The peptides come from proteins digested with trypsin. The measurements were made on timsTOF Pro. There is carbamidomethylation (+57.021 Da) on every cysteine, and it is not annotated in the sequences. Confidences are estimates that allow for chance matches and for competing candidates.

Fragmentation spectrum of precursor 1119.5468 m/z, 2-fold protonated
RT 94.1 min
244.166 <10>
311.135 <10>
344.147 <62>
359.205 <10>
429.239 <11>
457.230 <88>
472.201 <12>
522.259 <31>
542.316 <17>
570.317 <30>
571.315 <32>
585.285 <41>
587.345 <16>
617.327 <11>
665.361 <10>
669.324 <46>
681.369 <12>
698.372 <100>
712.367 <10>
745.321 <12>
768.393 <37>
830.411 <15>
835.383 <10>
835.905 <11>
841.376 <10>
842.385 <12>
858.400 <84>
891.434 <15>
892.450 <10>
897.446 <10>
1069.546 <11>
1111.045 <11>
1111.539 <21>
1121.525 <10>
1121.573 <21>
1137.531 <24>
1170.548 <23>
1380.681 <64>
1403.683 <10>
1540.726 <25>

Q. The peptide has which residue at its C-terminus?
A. Lysine (K)

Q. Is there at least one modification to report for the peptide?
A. No, there is none to report.

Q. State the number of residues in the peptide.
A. 18 residues long.

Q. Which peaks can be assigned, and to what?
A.
244.17,y2
522.26,y4
669.32,y5
768.39,y6
897.45,y7
1170.55,y9
1380.68,y11
1540.73,y12
891.43,y14++
344.15,b3
457.23,b4
570.32,b5
698.37,b6
858.40,b7
841.38,b7-NH3
542.32,a5
830.41,a7
1111.05,p-NH3++
712.37,int. PICLEV
1111.54,p-NH3++ isotope

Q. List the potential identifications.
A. IDDLLQCPICLEVFYDPK
Assignment confidence: very high
Other contenders: none

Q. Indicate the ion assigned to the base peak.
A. The ion at m/z 698.372 is b6, corresponding to the first 6 residues (IDDLLQ), charge 1+.

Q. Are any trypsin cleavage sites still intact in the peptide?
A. There are none.